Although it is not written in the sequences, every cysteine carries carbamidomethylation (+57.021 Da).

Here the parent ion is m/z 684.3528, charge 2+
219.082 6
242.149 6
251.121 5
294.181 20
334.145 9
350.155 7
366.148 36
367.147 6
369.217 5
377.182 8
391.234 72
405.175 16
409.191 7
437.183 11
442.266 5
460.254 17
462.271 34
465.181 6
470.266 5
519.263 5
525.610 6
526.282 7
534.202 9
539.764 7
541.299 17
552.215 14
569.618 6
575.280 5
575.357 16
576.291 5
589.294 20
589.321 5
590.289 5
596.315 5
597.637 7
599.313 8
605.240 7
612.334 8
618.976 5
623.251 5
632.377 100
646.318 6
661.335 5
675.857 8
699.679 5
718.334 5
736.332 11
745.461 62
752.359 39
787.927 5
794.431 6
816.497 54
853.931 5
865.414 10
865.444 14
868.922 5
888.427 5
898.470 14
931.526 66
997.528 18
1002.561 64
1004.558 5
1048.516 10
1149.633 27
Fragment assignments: 294.181 y2 +FK; 391.234 y3 +P; 462.271 y4 +A; 575.357 y5 +L; 632.377 y6 +G; 745.461 y7 +I; 816.497 y8 +A; 931.526 y9 +D; 1002.561 y10 +A; 1149.633 y11 +F; 219.082 b2 +SM; 366.148 b3 +F; 437.183 b4 +A; 552.215 b5 +D; 623.251 b6 +A; 736.332 b7 +I; 534.202 b5-H2O; 605.240 b6-H2O; 888.427 b9-H2O; 409.191 a4; 242.149 internal-AIG; 350.155 internal-MFA; 405.175 internal-FADA; 465.181 internal-MFAD
Potential peptides:
  SMFADAIGLAPFK (0.85)
  SMFADALGLAPFK (0.15)
PTMs: none | Formula: C64H98N14O17S | Theoretical neutral mass: 1366.6955 Da | Precursor mass error: -3.3 ppm | Intensity explained: 66% | Backbone bonds with an ion: 10 of 12

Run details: The sample analysed here came from Adineta vaga. Sample conditions: material: whole animal soluble protein extract. The proteins underwent trypsin digestion. MS instrument: timsTOF Pro.